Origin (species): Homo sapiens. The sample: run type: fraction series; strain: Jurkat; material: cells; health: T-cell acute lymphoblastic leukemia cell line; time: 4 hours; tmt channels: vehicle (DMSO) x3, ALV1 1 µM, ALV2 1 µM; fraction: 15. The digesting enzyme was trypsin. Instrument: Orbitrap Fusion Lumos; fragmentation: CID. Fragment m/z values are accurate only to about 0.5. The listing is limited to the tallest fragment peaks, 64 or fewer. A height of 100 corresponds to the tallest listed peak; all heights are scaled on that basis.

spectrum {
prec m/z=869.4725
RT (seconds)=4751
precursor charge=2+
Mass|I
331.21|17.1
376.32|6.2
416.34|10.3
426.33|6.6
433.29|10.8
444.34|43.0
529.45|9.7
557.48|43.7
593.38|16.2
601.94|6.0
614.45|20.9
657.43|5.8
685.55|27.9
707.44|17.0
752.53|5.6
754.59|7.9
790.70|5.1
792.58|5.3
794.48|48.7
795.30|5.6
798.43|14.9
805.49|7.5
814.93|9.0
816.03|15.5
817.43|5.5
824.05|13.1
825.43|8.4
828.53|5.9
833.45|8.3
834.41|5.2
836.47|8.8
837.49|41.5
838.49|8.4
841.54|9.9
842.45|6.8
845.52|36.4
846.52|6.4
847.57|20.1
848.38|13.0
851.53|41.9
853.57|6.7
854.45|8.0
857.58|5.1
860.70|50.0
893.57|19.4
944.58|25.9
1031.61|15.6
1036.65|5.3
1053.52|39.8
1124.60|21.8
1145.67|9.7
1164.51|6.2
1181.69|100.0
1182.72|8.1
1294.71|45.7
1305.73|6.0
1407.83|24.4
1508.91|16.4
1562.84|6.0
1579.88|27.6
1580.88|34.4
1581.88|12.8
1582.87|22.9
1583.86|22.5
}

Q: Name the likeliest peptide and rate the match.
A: [+229.1629]-TLLGAC[+57.0215]VSNC[+57.0215]GK[+229.1629], high

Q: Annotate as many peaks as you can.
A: {"331.21": "b1", "376.32": "y1", "416.34": "a2 or y2-NH3", "426.33": "b2-H2O", "433.29": "y2", "444.34": "b2", "529.45": "a3", "557.48": "b3", "593.38": "y3", "614.45": "b4", "657.43": "a5", "685.55": "b5", "707.44": "y4", "794.48": "y5", "795.30": "y5+i", "828.53": "b6-NH3", "845.52": "b6", "846.52": "b6+i", "860.70": "parent-H2O^2", "893.57": "y6", "944.58": "b7", "1031.61": "b8", "1036.65": "y7-NH3", "1053.52": "y7", "1124.60": "y8", "1145.67": "b9", "1164.51": "y9-NH3", "1181.69": "y9", "1182.72": "y9+i", "1294.71": "y10", "1305.73": "b10", "1407.83": "y11"}

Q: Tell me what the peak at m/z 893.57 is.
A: The identity of the m/z 893.57 peak is y6: the last 6 residues (VSNCGK), charge 1+.

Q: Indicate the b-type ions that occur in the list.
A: b1, b2, b3, b4, b5, b6, b7, b8, b9 and b10.

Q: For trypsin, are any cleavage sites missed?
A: Missed cleavages: none.

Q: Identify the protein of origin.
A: Signal transducing adapter molecule 1 (STAM, Q92783), residues 67 to 78.